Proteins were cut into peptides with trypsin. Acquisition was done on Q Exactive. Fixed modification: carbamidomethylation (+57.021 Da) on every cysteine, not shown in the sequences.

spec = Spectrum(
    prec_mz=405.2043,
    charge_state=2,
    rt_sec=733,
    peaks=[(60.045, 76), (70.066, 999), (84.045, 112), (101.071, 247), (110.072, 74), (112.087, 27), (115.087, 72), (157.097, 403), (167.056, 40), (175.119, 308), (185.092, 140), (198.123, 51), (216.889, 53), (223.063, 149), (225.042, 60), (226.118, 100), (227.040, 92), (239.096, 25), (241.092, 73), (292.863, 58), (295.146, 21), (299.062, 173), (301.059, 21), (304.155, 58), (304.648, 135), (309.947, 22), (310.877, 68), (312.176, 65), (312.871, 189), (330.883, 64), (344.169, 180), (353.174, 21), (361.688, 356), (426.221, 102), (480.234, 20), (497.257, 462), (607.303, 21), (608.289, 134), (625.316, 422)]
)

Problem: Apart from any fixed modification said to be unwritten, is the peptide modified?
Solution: None to report.

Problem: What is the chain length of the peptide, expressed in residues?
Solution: A total of 7 residues.

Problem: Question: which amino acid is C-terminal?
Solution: The residue is arginine (R).

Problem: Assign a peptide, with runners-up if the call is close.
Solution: SPQANHR
Est. probability: 99%
Next best: -

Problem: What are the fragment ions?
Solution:
m/z 60.05: a1
m/z 70.07: imm(P)
m/z 84.05: imm(Q-NH3)
m/z 101.07: imm(Q)
m/z 110.07: imm(H)
m/z 112.09: imm(R-NH3)
m/z 157.10: a2
m/z 175.12: y1
m/z 185.09: b2
m/z 198.12: internal-PQ-CO
m/z 226.12: internal-PQ
m/z 304.65: y5-NH3++
m/z 312.18: y2
m/z 353.17: y6-NH3++
m/z 361.69: y6++
m/z 426.22: y3
m/z 480.23: y4-NH3
m/z 497.26: y4
m/z 608.29: y5-NH3
m/z 625.32: y5